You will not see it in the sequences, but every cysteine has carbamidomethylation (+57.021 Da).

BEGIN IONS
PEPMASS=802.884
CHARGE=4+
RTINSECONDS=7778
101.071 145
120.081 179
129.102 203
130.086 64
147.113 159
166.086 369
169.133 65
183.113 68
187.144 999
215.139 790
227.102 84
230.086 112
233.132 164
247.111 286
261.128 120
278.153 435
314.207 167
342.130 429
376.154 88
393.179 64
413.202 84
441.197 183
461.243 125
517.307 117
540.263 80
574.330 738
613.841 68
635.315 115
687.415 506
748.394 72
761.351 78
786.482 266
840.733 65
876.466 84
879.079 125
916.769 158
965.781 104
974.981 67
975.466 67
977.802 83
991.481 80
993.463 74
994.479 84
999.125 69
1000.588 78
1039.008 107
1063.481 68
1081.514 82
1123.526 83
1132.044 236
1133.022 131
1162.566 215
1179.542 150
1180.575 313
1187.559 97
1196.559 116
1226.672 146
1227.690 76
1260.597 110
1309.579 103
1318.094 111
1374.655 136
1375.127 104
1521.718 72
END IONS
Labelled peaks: y1 +K = 147.113, y2 +M = 278.153, y3 +D = 393.179, y5 +NK = 635.315, y6 +I = 748.394, y7 +Q = 876.466, y8 +D = 991.481, y10 +GM = 1179.542, y16^2 = 974.981, y17^2 +Q = 1039.008, y19^2 +GE = 1132.044, y21^3 +EQ = 840.733, y22^2 +D = 1318.094, y22^3 = 879.079, y23^2 +L = 1374.655, y23^3 = 916.769, y24^3 +M(ox) = 965.781, b2 +TL = 215.139, b3 +V = 314.207, b4 +M(ox) = 461.243, b5 +L = 574.330, b11 = 1260.597, b25^3 = 977.802, y1-18 = 129.102, y1-17 = 130.086, y2-17 = 261.128, y3-17 = 376.154, y19-17^2 = 1123.526, y20-17^2 = 1187.559, y22-17^2 = 1309.579, a2 = 187.144, internal VM(ox) = 247.111, Imm-Q = 101.071
Possible identities:
1. TLVM(ox)LDEQGEQLERIEEGMDQINKDMK, 0.99
Modified residues: oxidation on M4
Monoisotopic mass: 3207.5098 Da
Cleavages seen: 16 of 26
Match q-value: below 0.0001
Organism: Mus musculus
Neutral mass: 3207.507 Da
Residues the ladder does not order: T1-L2, E7-Q8, G9-E10, L12-E17, G18-M19, N23-K24
Likely also present: FAQSLYHFSVPEDVVLGTAIGR, 3+, precursor 802.75. Ions: y5 = 517.307, y7 = 687.415, y8 = 786.482, b8 = 994.479, b9 = 1081.514, b10 = 1180.575, y12 = 1226.672

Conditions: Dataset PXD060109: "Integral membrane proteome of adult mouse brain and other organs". The sample was sourced from Mus musculus. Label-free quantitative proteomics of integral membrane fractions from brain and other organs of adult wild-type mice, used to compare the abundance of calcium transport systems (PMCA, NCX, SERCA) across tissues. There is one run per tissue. Sample conditions: genotype: wild type; material: forebrain; extract: integral membrane fraction (carbonate-extracted); time: adult. Digestion of the proteins employed trypsin.